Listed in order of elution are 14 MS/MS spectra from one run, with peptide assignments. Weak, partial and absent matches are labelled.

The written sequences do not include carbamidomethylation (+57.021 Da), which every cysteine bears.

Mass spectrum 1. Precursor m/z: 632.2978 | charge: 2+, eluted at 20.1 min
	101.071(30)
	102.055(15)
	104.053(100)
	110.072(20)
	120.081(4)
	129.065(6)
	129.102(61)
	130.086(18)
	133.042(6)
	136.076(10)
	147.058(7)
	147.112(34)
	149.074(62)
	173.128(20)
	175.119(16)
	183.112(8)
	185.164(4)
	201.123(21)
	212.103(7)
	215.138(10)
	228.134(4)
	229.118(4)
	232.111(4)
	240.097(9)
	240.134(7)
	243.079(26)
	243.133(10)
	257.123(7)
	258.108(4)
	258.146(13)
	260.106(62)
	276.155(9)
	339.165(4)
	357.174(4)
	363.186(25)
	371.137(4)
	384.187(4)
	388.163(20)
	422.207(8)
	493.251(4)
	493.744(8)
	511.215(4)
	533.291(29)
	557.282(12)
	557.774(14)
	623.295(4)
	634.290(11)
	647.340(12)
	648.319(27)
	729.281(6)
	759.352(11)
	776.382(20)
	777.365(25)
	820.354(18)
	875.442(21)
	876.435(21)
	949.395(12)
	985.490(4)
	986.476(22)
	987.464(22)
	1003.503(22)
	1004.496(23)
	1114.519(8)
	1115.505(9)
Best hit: MQQVEN(deam)GLSEK
How sure: 99%
Marked peaks: 101.071 -> Q immonium, 102.055 -> E immonium, 104.053 -> M immonium, 129.102 -> y1-H2O, 130.086 -> y1-NH3, 147.112 -> y1, 173.128 -> int. LS-CO, 183.112 -> int. LS-H2O, 201.123 -> int. LS, 228.134 -> int. QV, 229.118 -> int. VE, 232.111 -> a2, 243.079 -> b2-NH3, 257.123 -> int. QQ, 258.146 -> y2-H2O, 260.106 -> b2, 276.155 -> y2, 339.165 -> int. QVE-H2O, 357.174 -> int. QVE, 363.186 -> y3, 371.137 -> b3-NH3, 388.163 -> b3, 493.744 -> y9-H2O²⁺, 533.291 -> y5, 557.774 -> y10-H2O²⁺, 623.295 -> prec-H2O²⁺, 648.319 -> y6, 759.352 -> y7-H2O, 777.365 -> y7, 876.435 -> y8, 986.476 -> y9-H2O, 987.464 -> y9-NH3, 1004.496 -> y9

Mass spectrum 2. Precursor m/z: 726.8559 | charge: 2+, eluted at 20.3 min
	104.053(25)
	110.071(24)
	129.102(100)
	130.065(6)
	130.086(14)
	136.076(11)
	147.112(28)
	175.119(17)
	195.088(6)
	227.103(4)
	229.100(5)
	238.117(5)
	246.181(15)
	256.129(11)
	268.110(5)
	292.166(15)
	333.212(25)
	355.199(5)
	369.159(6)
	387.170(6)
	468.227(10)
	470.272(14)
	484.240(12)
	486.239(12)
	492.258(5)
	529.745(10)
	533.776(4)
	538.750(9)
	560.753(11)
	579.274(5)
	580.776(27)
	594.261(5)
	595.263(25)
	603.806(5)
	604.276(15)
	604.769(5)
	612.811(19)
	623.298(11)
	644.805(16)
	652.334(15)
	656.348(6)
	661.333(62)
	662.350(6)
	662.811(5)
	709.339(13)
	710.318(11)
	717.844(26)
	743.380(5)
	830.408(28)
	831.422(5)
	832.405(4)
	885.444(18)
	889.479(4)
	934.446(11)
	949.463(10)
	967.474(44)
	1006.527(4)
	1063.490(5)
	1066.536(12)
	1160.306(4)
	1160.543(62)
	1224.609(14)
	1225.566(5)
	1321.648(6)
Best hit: MPGTVHSSWHSVK
How sure: 99%
Marked peaks: 104.053 -> M immonium, 110.071 -> H immonium, 129.102 -> y1-H2O, 130.086 -> y1-NH3, 147.112 -> y1, 229.100 -> b2, 238.117 -> int. PGT-H2O, 246.181 -> y2, 256.129 -> int. PGT, 268.110 -> b3-H2O, 333.212 -> y3, 355.199 -> int. PGTV, 369.159 -> b4-H2O, 387.170 -> b4, 468.227 -> b5-H2O, 470.272 -> y4, 484.240 -> y8²⁺, 486.239 -> b5, 492.258 -> int. PGTVH, 533.776 -> y9²⁺, 560.753 -> b10²⁺, 595.263 -> b11-H2O²⁺, 603.806 -> y11-H2O²⁺, 604.276 -> b11²⁺, 612.811 -> y11²⁺, 623.298 -> b6, 644.805 -> b12-H2O²⁺, 652.334 -> y12-H2O²⁺, 656.348 -> y5, 661.333 -> y12²⁺, 710.318 -> b7, 717.844 -> prec-H2O²⁺, 743.380 -> y6, 830.408 -> y7, 949.463 -> y8-H2O, 967.474 -> y8, 1066.536 -> y9, 1224.609 -> y11, 1321.648 -> y12

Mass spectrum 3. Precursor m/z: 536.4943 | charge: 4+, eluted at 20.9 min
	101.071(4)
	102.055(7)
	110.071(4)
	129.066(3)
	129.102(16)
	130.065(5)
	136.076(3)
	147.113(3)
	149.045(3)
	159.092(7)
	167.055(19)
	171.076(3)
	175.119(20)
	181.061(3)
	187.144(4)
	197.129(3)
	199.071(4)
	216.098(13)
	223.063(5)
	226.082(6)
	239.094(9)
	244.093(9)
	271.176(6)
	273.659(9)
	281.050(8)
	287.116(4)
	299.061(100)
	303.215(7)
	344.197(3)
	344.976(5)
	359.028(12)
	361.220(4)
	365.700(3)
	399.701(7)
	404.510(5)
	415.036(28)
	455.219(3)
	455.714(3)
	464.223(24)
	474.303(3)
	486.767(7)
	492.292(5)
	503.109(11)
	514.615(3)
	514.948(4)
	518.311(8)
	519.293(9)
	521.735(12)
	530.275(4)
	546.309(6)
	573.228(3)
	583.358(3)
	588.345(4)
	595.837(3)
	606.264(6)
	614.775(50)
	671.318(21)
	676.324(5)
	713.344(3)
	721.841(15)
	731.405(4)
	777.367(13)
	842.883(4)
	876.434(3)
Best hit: NETNNQTIWDEHDNRTR
How sure: 99%
Marked peaks: 101.071 -> Q immonium, 102.055 -> E immonium, 110.071 -> H immonium, 159.092 -> W immonium, 175.119 -> y1, 216.098 -> a2, 226.082 -> b2-H2O, 244.093 -> b2, 273.659 -> y4²⁺, 399.701 -> y6²⁺, 455.219 -> y7-H2O²⁺, 455.714 -> y7-NH3²⁺, 464.223 -> y7²⁺, 521.735 -> y8²⁺, 546.309 -> y4, 573.228 -> b5, 606.264 -> y9-NH3²⁺, 614.775 -> y9²⁺, 671.318 -> y10²⁺, 721.841 -> y11²⁺

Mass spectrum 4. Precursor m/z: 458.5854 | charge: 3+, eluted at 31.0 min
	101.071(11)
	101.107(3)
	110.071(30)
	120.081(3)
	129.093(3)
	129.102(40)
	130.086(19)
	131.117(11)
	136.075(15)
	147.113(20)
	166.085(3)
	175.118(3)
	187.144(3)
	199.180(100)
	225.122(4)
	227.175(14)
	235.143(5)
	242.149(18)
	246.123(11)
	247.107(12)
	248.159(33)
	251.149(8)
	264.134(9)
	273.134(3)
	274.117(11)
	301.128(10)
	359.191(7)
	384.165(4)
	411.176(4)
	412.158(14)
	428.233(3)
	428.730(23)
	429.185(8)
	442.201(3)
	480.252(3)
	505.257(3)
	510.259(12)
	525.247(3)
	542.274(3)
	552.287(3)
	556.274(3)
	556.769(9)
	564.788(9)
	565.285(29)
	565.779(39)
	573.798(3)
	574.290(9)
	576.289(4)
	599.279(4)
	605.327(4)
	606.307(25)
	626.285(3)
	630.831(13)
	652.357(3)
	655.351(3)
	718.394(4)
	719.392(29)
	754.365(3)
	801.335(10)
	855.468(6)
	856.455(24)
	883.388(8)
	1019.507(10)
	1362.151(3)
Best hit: LIQYHLTQQ(deam)TK
How sure: 50%
Not ruled out: LIQYHLTQ(deam)QTK 45%
Marked peaks for the leading candidate: 101.071 -> Q immonium, 101.107 -> K immonium, 110.071 -> H immonium, 129.102 -> y1-H2O, 130.086 -> y1-NH3, 136.075 -> Y immonium, 147.113 -> y1, 199.180 -> a2, 227.175 -> b2, 242.149 -> int. IQ, 248.159 -> y2, 251.149 -> int. HL, 273.134 -> int. YH-CO, 301.128 -> int. YH, 359.191 -> y3-H2O, 428.730 -> y7²⁺, 429.185 -> int. QYH, 480.252 -> int. HLTQ, 505.257 -> y4, 510.259 -> y8²⁺, 542.274 -> int. IQYH, 565.285 -> y9-H2O²⁺, 565.779 -> y9-NH3²⁺, 574.290 -> y9²⁺, 606.307 -> y5, 630.831 -> y10²⁺, 655.351 -> b5, 719.392 -> y6, 856.455 -> y7, 1019.507 -> y8

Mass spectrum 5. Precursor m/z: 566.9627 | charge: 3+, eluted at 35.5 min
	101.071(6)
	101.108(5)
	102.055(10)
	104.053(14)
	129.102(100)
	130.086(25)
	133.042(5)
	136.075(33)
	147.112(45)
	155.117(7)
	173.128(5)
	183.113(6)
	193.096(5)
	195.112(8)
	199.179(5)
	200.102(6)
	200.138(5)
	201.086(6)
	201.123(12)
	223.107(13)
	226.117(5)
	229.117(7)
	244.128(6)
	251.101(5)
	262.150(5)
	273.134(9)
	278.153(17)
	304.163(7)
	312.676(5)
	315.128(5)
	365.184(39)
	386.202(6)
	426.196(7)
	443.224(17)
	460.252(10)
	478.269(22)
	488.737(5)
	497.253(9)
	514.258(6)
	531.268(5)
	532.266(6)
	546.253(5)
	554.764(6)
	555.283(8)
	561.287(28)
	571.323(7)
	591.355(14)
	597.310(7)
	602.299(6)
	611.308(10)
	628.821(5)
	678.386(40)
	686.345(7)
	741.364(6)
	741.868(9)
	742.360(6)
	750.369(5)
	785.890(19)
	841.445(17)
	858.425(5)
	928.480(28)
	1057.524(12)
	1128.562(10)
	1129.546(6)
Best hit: KAQDKAESYSLISMK
How sure: 99%
Marked peaks: 101.071 -> Q immonium, 101.108 -> a1, 102.055 -> E immonium, 104.053 -> M immonium, 129.102 -> y1-H2O, 130.086 -> y1-NH3, 136.075 -> Y immonium, 147.112 -> y1, 173.128 -> int. SL-CO, 183.113 -> b2-NH3, 200.102 -> int. AQ, 200.138 -> b2, 201.086 -> int. AE, 201.123 -> int. SL, 223.107 -> int. SY-CO, 244.128 -> int. DK, 251.101 -> int. SY, 278.153 -> y2, 312.676 -> b6-H2O²⁺, 315.128 -> int. AQD, 365.184 -> y3, 386.202 -> b7²⁺, 426.196 -> b4-NH3, 443.224 -> b4, 460.252 -> y4-H2O, 478.269 -> y4, 546.253 -> b10-NH3²⁺, 554.764 -> b10²⁺, 561.287 -> prec-NH3³⁺, 571.323 -> b5, 591.355 -> y5, 602.299 -> b11-H2O²⁺, 611.308 -> b11²⁺, 628.821 -> y11²⁺, 678.386 -> y6, 686.345 -> y12²⁺, 741.364 -> y13-H2O²⁺, 741.868 -> y13-NH3²⁺, 750.369 -> y13²⁺, 785.890 -> y14²⁺, 841.445 -> y7, 858.425 -> b8, 928.480 -> y8, 1057.524 -> y9, 1128.562 -> y10

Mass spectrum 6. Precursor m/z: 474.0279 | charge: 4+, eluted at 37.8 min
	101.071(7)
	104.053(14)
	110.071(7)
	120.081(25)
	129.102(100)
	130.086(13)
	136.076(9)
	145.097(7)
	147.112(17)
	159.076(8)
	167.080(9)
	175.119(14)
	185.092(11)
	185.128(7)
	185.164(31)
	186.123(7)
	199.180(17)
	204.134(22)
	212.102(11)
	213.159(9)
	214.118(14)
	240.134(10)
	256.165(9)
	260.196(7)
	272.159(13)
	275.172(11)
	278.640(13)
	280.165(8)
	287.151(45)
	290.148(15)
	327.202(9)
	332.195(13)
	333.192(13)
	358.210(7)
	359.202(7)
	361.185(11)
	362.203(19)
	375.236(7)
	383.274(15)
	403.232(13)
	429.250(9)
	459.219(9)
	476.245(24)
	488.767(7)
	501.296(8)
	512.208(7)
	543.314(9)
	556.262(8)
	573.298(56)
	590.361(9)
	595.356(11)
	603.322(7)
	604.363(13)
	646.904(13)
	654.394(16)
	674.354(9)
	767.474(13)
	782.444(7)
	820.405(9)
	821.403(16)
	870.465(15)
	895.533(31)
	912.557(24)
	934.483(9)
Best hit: LIRPSSLQKPSIPNSAGK
How sure: 99%
Marked peaks: 101.071 -> Q immonium, 129.102 -> y1-H2O, 130.086 -> y1-NH3, 147.112 -> y1, 186.123 -> y2-H2O, 199.180 -> a2, 204.134 -> y2, 275.172 -> y3, 278.640 -> y6-NH3²⁺, 287.151 -> y6²⁺, 362.203 -> y4, 375.236 -> b7-H2O²⁺, 383.274 -> b3, 459.219 -> y5-NH3, 476.245 -> y5, 573.298 -> y6, 595.356 -> b11-H2O²⁺, 604.363 -> b11²⁺, 654.394 -> b6, 767.474 -> b7, 870.465 -> y9, 895.533 -> b8

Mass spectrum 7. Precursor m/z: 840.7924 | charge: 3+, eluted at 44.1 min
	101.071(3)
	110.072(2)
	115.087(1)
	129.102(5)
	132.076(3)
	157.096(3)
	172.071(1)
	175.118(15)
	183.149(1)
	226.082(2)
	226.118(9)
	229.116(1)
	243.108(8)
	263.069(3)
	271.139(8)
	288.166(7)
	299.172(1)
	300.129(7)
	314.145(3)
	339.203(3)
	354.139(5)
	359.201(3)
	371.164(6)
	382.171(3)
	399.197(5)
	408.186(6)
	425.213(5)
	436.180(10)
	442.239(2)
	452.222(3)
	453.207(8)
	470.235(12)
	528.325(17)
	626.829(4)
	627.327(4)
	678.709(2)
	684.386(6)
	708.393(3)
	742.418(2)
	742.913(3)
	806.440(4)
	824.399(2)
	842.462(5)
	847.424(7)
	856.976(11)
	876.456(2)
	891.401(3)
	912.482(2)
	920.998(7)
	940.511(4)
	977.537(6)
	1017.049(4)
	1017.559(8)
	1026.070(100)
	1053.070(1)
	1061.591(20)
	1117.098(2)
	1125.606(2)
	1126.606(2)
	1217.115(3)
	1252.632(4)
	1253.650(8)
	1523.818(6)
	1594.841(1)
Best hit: VGNQAPLQTQALQTASLRDGPAKR
How sure: 90%
Marked peaks: 101.071 -> Q immonium, 129.102 -> a2, 157.096 -> b2, 172.071 -> int. GN, 175.118 -> y1, 226.118 -> int. GPA, 243.108 -> int. NQ, 271.139 -> b3, 300.129 -> int. GNQ, 314.145 -> int. NQA, 339.203 -> int. PLQ, 371.164 -> int. GNQA, 382.171 -> b4-NH3, 399.197 -> b4, 442.239 -> a5, 452.222 -> b5-H2O, 453.207 -> b5-NH3, 470.235 -> b5, 528.325 -> y5, 742.418 -> y14²⁺, 742.913 -> y14²⁺ iso1, 806.440 -> y15²⁺, 856.976 -> y16²⁺, 912.482 -> y17-NH3²⁺, 920.998 -> y17²⁺, 977.537 -> y18²⁺, 1017.049 -> y19-H2O²⁺, 1017.559 -> y19-NH3²⁺, 1026.070 -> y19²⁺, 1053.070 -> y20-NH3²⁺, 1061.591 -> y20²⁺, 1117.098 -> y21-NH3²⁺, 1125.606 -> y21²⁺, 1594.841 -> y15-NH3

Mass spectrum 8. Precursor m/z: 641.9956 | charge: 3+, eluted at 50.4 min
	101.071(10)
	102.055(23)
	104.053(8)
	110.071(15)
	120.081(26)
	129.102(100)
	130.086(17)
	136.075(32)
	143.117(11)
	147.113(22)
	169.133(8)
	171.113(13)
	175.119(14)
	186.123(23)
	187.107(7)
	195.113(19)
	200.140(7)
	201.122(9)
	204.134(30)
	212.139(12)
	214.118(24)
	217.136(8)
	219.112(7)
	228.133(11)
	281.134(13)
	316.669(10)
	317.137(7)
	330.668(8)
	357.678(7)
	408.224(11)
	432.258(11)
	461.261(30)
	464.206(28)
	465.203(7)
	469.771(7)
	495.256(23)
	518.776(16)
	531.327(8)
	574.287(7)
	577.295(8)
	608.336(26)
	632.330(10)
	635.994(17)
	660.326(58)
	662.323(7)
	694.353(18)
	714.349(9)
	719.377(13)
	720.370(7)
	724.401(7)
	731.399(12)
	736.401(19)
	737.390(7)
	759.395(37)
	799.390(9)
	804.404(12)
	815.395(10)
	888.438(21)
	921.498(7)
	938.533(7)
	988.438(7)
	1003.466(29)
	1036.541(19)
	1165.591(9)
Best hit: CRFPVVEN(deam)GKQISGFGK
How sure: 99%
Marked peaks: 101.071 -> Q immonium, 102.055 -> E immonium, 120.081 -> F immonium, 129.102 -> y1-H2O, 130.086 -> y1-NH3, 147.113 -> y1, 186.123 -> y2-H2O, 187.107 -> y2-NH3, 201.122 -> int. IS, 204.134 -> y2, 281.134 -> b4²⁺, 317.137 -> b2, 330.668 -> b5²⁺, 408.224 -> y4, 461.261 -> y9²⁺, 464.206 -> b3, 495.256 -> y5, 518.776 -> y10²⁺, 574.287 -> y11-H2O²⁺, 608.336 -> y6, 632.330 -> a5, 635.994 -> prec-H2O³⁺, 660.326 -> b5, 719.377 -> y7-NH3, 731.399 -> a6, 736.401 -> y7, 759.395 -> b6, 888.438 -> b7, 1003.466 -> b8, 1036.541 -> y10, 1165.591 -> y11

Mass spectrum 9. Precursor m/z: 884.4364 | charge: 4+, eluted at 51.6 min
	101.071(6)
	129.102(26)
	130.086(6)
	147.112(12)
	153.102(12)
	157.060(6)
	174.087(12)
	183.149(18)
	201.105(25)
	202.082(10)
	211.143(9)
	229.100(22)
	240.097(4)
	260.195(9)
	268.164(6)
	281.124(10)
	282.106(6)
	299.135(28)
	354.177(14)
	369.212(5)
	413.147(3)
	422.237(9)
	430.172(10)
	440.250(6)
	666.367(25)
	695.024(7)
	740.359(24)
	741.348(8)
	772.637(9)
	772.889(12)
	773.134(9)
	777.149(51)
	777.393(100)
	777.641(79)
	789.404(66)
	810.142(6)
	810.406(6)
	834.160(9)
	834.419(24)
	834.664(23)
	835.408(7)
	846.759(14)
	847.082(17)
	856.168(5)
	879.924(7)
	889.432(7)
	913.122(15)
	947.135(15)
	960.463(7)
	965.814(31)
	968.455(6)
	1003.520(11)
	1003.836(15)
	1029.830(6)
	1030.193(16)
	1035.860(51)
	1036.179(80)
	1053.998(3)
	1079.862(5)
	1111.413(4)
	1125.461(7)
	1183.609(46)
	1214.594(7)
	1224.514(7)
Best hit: NSPMPLGTAQGDPGEAGTRPGPDASLRDTGAATQLK
How sure: 90%
Marked peaks: 101.071 -> Q immonium, 129.102 -> y1-H2O, 130.086 -> y1-NH3, 147.112 -> y1, 174.087 -> a2, 202.082 -> b2, 260.195 -> y2, 268.164 -> int. PLG, 281.124 -> b3-H2O, 282.106 -> b3-NH3, 299.135 -> b3, 369.212 -> int. PLGT, 413.147 -> b4-NH3, 430.172 -> b4, 440.250 -> int. PLGTA, 666.367 -> y13²⁺, 695.024 -> y21³⁺, 789.404 -> y24³⁺, 846.759 -> y26³⁺, 879.924 -> prec-H2O⁴⁺, 889.432 -> y27³⁺, 913.122 -> y28³⁺, 965.814 -> y30³⁺, 1003.520 -> y31³⁺, 1035.860 -> y32³⁺, 1183.609 -> y24²⁺

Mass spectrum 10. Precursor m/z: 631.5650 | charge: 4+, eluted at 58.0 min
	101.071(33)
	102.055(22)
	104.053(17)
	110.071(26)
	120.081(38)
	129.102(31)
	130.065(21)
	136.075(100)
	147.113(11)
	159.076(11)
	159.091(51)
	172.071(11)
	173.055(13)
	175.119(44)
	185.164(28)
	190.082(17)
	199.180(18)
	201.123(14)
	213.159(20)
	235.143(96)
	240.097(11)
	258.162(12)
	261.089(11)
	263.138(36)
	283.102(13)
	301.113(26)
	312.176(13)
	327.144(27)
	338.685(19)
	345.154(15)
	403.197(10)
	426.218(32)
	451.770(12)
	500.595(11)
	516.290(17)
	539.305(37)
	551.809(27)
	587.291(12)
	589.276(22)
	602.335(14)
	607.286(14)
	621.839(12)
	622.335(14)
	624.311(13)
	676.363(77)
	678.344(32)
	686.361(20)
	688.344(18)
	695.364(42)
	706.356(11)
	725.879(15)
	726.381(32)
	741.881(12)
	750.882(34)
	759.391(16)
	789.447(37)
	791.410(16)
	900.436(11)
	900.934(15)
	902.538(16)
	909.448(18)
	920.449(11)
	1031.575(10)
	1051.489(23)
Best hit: YVGTWVN(deam)GQQEGTAELIHLNHR
How sure: 90%
Not ruled out: YVGTWVNGQ(deam)QEGTAELIHLNHR 10%
Marked peaks for the leading candidate: 101.071 -> Q immonium, 102.055 -> E immonium, 110.071 -> H immonium, 136.075 -> Y immonium, 159.076 -> int. GT, 159.091 -> W immonium, 173.055 -> int. N(deam)G, 175.119 -> y1, 235.143 -> a2, 263.138 -> b2, 301.113 -> int. N(deam)GQ, 312.176 -> y2, 327.144 -> int. GTW-H2O, 338.685 -> y5²⁺, 345.154 -> int. GTW, 403.197 -> b4-H2O, 426.218 -> y3, 451.770 -> y7²⁺, 516.290 -> y8²⁺, 539.305 -> y4, 551.809 -> y9²⁺, 589.276 -> b5-H2O, 602.335 -> y10²⁺, 607.286 -> b5, 621.839 -> y11-H2O²⁺, 622.335 -> y11-NH3²⁺, 676.363 -> y5, 686.361 -> y12-H2O²⁺, 688.344 -> b6-H2O, 695.364 -> y12²⁺, 706.356 -> b6, 750.882 -> y13-NH3²⁺, 759.391 -> y13²⁺, 789.447 -> y6, 900.436 -> y16-H2O²⁺, 900.934 -> y16-NH3²⁺, 902.538 -> y7, 909.448 -> y16²⁺, 1031.575 -> y8

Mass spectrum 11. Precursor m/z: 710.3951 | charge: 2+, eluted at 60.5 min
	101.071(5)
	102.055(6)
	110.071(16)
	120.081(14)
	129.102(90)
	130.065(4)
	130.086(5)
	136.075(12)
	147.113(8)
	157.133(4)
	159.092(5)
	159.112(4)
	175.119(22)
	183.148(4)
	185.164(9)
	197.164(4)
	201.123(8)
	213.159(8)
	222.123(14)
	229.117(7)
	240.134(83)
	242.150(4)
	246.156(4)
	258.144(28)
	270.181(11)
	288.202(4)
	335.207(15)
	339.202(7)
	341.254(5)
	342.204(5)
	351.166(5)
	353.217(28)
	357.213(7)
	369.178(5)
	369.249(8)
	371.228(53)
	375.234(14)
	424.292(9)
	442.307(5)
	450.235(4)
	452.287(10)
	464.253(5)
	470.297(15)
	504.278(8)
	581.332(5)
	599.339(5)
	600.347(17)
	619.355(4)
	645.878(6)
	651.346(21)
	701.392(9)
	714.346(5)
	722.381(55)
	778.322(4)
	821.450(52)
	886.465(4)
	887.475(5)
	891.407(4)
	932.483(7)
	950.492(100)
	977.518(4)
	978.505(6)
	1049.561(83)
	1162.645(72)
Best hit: EKLVEVAFESLR
How sure: 99%
Marked peaks: 102.055 -> a1, 120.081 -> F immonium, 175.119 -> y1, 185.164 -> int. LV-CO, 201.123 -> int. SL, 213.159 -> int. LV, 229.117 -> int. VE, 240.134 -> b2-H2O, 258.144 -> b2, 288.202 -> y2, 341.254 -> int. KLV, 342.204 -> int. LVE, 353.217 -> b3-H2O, 371.228 -> b3, 375.234 -> y3, 452.287 -> b4-H2O, 470.297 -> b4, 504.278 -> y4, 581.332 -> b5-H2O, 599.339 -> b5, 645.878 -> y11²⁺, 651.346 -> y5, 701.392 -> prec-H2O²⁺, 722.381 -> y6, 821.450 -> y7, 932.483 -> y8-H2O, 950.492 -> y8, 1049.561 -> y9, 1162.645 -> y10

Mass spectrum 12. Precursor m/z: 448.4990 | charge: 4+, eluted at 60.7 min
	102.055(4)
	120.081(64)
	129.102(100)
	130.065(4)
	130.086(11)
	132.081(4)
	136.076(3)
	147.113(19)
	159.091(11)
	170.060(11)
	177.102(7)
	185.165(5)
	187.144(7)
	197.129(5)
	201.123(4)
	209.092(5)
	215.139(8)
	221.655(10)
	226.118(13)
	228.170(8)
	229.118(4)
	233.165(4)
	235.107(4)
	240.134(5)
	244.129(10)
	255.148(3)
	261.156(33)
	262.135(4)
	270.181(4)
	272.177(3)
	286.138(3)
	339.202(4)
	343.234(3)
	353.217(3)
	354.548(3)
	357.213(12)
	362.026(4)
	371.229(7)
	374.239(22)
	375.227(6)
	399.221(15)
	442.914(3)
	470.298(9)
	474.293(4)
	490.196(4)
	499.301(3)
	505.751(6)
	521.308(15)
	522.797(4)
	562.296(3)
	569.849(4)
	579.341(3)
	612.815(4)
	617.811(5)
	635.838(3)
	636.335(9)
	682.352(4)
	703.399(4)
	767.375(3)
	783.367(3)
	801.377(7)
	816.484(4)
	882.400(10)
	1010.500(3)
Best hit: VKELPTLKDMDFLNK
How sure: 99%
Marked peaks: 102.055 -> E immonium, 120.081 -> F immonium, 129.102 -> y1-H2O, 130.086 -> y1-NH3, 147.113 -> y1, 187.144 -> int. TL-CO, 197.129 -> int. TL-H2O, 215.139 -> int. TL, 228.170 -> b2, 244.129 -> y2-NH3, 261.156 -> y2, 339.202 -> b3-H2O, 343.234 -> int. TLK, 353.217 -> int. KEL-H2O, 357.213 -> b3, 371.229 -> int. KEL, 374.239 -> y3, 470.298 -> b4, 490.196 -> int. KDMD, 505.751 -> y8²⁺, 521.308 -> y4, 562.296 -> y9²⁺, 612.815 -> y10²⁺, 635.838 -> b11²⁺, 636.335 -> y5, 767.375 -> y6, 882.400 -> y7, 1010.500 -> y8

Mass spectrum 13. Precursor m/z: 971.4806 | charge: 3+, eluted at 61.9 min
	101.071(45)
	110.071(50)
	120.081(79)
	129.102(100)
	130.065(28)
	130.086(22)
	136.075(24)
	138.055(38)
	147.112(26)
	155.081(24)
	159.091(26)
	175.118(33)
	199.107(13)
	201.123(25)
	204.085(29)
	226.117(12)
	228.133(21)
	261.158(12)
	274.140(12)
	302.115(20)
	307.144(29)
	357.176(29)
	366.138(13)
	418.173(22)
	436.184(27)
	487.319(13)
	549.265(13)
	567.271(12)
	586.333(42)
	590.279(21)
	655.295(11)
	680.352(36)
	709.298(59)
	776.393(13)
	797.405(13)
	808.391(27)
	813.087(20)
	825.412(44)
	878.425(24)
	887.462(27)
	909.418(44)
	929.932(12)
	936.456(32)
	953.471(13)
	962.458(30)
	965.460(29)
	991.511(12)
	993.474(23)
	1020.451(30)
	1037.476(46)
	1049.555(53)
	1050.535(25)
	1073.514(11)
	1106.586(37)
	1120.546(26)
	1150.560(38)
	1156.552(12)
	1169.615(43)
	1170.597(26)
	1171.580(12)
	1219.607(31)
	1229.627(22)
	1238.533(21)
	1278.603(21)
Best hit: GMQIHIQQIGPGM(ox)VQQIQTVCIECK
How sure: 99%
Marked peaks: 101.071 -> Q immonium, 110.071 -> H immonium, 129.102 -> y1-H2O, 130.086 -> y1-NH3, 147.112 -> y1, 302.115 -> int. PGM(ox), 307.144 -> y2, 418.173 -> y3-H2O, 436.184 -> y3, 549.265 -> y4, 567.271 -> b5, 680.352 -> b6, 709.298 -> y5, 909.418 -> y7, 936.456 -> b8, 965.460 -> prec-H2O³⁺, 1020.451 -> y8-NH3, 1037.476 -> y8, 1049.555 -> b9, 1106.586 -> b10, 1150.560 -> y9, 1278.603 -> y10

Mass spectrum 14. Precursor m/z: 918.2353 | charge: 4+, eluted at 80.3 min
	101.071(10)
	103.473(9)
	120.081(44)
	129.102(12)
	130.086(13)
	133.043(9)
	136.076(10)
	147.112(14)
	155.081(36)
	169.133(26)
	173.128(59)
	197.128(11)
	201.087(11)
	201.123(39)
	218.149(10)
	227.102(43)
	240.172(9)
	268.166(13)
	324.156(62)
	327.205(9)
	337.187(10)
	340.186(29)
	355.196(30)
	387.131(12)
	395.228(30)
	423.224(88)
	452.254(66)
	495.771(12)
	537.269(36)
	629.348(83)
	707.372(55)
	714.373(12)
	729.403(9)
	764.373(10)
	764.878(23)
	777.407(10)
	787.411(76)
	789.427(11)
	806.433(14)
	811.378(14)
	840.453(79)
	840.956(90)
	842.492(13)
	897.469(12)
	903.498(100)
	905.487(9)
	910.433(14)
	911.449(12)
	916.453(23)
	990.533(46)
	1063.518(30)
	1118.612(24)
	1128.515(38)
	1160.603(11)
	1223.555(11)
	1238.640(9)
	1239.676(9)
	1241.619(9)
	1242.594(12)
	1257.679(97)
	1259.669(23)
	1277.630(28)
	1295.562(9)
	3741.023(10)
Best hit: TVTLGKELFQCPELLFNPPEVPGLSPVGLSTMAK
How sure: 90%
Marked peaks: 101.071 -> Q immonium, 120.081 -> F immonium, 129.102 -> y1-H2O, 130.086 -> y1-NH3, 133.043 -> C(cam) immonium, 147.112 -> y1, 155.081 -> int. PG, 169.133 -> int. VP-CO, 173.128 -> a2, 197.128 -> int. VP, 201.123 -> b2, 218.149 -> y2, 227.102 -> int. PE, 268.166 -> int. PGL, 324.156 -> int. PPE, 340.186 -> int. PEL, 355.196 -> int. PGLS, 387.131 -> int. CPE, 423.224 -> int. PPEV, 452.254 -> y9²⁺, 495.771 -> y10²⁺, 537.269 -> y5, 629.348 -> y13²⁺, 707.372 -> y7, 729.403 -> b7, 789.427 -> y8-NH3, 806.433 -> y8, 840.453 -> y17²⁺, 840.956 -> y17²⁺ iso1, 842.492 -> b8, 897.469 -> y18²⁺, 903.498 -> y9, 990.533 -> y10, 1239.676 -> y13-H2O, 1257.679 -> y13, 1259.669 -> b11-H2O

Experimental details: The analysed material came from Homo sapiens. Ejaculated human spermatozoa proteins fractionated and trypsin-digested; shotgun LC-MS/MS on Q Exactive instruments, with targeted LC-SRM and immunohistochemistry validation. Experimental condition: material: ejaculated spermatozoa. Peptides were produced with trypsin as the protease. Fragmentation mode: HCD.